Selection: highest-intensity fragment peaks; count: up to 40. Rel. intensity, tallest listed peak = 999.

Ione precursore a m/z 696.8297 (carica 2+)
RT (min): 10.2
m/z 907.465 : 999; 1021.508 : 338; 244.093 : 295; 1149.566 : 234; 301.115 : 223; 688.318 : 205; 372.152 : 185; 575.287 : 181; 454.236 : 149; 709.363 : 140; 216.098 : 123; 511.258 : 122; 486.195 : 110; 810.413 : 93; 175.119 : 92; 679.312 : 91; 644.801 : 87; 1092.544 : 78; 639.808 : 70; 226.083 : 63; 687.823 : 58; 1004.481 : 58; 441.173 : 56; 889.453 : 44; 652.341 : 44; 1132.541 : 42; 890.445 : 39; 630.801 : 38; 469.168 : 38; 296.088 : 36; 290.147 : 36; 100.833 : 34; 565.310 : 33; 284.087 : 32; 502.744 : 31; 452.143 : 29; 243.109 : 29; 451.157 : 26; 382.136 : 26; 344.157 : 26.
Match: NEGANPTGSFKDR
Match probability: 99%
Molecular formula: C57H89N19O22
Explained intensity: 92%
Bonds covered: 11 of 12
Organism: Methanococcus maripaludis
Observed mass: 1391.645 Da
Identified fragments:
m/z 907.465 : 999 "y8"; 1021.508 : 338 "y9"; 244.093 : 295 "b2"; 1149.566 : 234 "y11"; 301.115 : 223 "b3"; 688.318 : 205 "p-NH3²⁺"; 372.152 : 185 "b4"; 575.287 : 181 "y11²⁺"; 454.236 : 149 "y8²⁺"; 709.363 : 140 "y6"; 216.098 : 123 "a2"; 511.258 : 122 "y9²⁺"; 486.195 : 110 "b5"; 810.413 : 93 "y7"; 175.119 : 92 "y1"; 679.312 : 91 "none"; 644.801 : 87 "none"; 1092.544 : 78 "y10"; 639.808 : 70 "y12²⁺"; 226.083 : 63 "b2-H2O"; 687.823 : 58 "p-H2O²⁺"; 1004.481 : 58 "y9-NH3"; 441.173 : 56 "none"; 889.453 : 44 "y8-H2O"; 652.341 : 44 "y5"; 1132.541 : 42 "y11-NH3"; 890.445 : 39 "y8-NH3"; 630.801 : 38 "y12-H2O²⁺"; 469.168 : 38 "b5-NH3"; 296.088 : 36 "none"; 290.147 : 36 "y2"; 100.833 : 34 "none"; 565.310 : 33 "y4"; 284.087 : 32 "b3-NH3"; 502.744 : 31 "y9-NH3²⁺"; 452.143 : 29 "none"; 243.109 : 29 "internal-GAN"; 451.157 : 26 "none"; 382.136 : 26 "none"; 344.157 : 26 "a4".

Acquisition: The study's record names Nitratidesulfovibrio vulgaris str. Hildenborough and Methanococcus maripaludis S2. Sample details: treatment: monoculture; material: whole cells; medium: CCMA medium, anaerobic, 37 °C; time: stationary phase. Digestion was done with trypsin. MS instrument: Orbitrap Exploris 480 | fragmentation: HCD.